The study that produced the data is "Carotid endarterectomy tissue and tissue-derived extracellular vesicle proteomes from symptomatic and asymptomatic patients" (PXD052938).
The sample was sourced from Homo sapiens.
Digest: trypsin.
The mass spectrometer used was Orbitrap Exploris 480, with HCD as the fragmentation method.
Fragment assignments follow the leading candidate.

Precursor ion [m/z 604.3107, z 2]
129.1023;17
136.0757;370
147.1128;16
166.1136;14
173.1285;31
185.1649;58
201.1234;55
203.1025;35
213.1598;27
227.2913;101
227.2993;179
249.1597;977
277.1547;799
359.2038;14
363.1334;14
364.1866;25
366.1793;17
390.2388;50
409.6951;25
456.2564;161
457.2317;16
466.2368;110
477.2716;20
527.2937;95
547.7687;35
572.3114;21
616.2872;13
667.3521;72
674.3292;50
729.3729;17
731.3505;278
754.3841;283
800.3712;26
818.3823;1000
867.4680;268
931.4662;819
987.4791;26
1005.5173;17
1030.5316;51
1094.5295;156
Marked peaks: 203.10 -> y2 +PS, 359.20 -> y3 +R, 456.26 -> y4 +P, 527.29 -> y5 +A, 674.33 -> y6 +M[+15.9949], 731.35 -> y7 +G, 366.18 -> y7++, 818.38 -> y8 +S, 409.70 -> y8++, 931.47 -> y9 +I, 466.24 -> y9++, 1094.53 -> y10 +Y, 547.77 -> y10++, 277.15 -> b2 +IY, 390.24 -> b3 +I, 477.27 -> b4 +S, 1005.52 -> b9, 667.35 -> y7-CH4SO, 754.38 -> y8-CH4SO, 800.37 -> y8-H2O, 867.47 -> y9-CH4SO, 457.23 -> y9-H2O++, 1030.53 -> y10-CH4SO, 249.16 -> a2, 572.31 -> parent-CH4SO++, 173.13 -> IS-CO internal, 201.12 -> IS internal, 363.13 -> SGM[+15.9949]A internal, 364.19 -> YIS internal, 136.08 -> immonium Y
Possible sequences:
1) IYISGM[+15.9949]APRPS, probability 99%
Mods: oxidation on M6
Formula: C53H86N14O16S
Calculated mass: 1206.6067 Da
Precursor error: +0.1 ppm
Explained intensity: 93%
Bond coverage: 9 of 10
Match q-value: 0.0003
Source protein: Vitronectin (VTN, P04004)
Species: Homo sapiens
Precursor neutral mass: 1206.607 Da
Specificity: one end was not made by the enzyme
Residues the ladder does not order: P10-S11